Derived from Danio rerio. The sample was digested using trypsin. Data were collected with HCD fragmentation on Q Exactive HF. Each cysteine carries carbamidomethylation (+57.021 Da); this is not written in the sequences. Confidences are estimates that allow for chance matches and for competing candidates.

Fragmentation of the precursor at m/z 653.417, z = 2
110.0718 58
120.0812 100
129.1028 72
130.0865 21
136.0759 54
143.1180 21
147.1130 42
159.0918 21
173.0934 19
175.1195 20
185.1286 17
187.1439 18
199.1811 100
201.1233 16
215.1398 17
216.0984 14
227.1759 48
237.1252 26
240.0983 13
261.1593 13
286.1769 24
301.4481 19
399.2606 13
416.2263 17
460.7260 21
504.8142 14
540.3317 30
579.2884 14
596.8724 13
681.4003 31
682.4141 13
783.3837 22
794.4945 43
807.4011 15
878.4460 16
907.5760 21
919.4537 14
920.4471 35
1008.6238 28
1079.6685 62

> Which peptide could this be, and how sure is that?
ILATILHLGNLK
Estimated probability: 99%

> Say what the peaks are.
110.0718 = imm. H, 129.1028 = y1-H2O, 130.0865 = y1-NH3, 147.1130 = y1, 173.0934 = internal AT, 185.1286 = internal LA, 187.1439 = internal TI-CO, 199.1811 = a2, 215.1398 = internal TI, 227.1759 = b2, 286.1769 = internal LAT, 399.2606 = b4, 504.8142 = y9++, 540.3317 = y10++, 596.8724 = y11++, 681.4003 = y6, 794.4945 = y7, 907.5760 = y8, 1008.6238 = y9, 1079.6685 = y10

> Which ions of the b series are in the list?
b2 and b4.

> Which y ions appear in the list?
y1, y6, y7, y8, y9, y10 and y11.

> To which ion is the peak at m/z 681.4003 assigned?
The ion at m/z 681.4003 is y6, corresponding to the last 6 residues (HLGNLK), charge 1+.